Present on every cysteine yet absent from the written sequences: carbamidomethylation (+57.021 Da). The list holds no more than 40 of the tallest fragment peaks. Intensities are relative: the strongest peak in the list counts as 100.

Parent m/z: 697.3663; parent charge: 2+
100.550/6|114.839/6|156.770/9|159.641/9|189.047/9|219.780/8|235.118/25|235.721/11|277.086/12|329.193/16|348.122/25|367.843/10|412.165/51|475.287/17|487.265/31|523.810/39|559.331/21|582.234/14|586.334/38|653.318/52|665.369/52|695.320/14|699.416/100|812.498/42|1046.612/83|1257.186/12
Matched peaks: 699.416 (y7), 1046.612 (y10), 665.369 (p-CH4SO++), 812.498 (y8), 523.810 (y10++), 586.334 (y6), 487.265 (y5), 348.122 (b3), 235.118 (int. PH), 559.331 (y11++), 475.287 (y9++), 329.193 (y3), 582.234 (b5), 695.320 (b6), 277.086 (b2)
Best candidate: M[Oxidation]EAPHIIVGTPGR 0.99
Formula: C60H100N18O18S
Intensity explained: 74%
Bonds covered: 8 of 12
Organism: Homo sapiens

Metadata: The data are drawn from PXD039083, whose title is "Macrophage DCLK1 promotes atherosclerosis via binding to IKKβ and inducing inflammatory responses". The material is from Homo sapiens. Recorded for this sample: strain: HEK293T; material: cell lysate immunoprecipitate; genotype: Flag-DCLK1 overexpression; extract: co-immunoprecipitation. Cleavage enzyme: trypsin. Setup: Q Exactive Plus, HCD.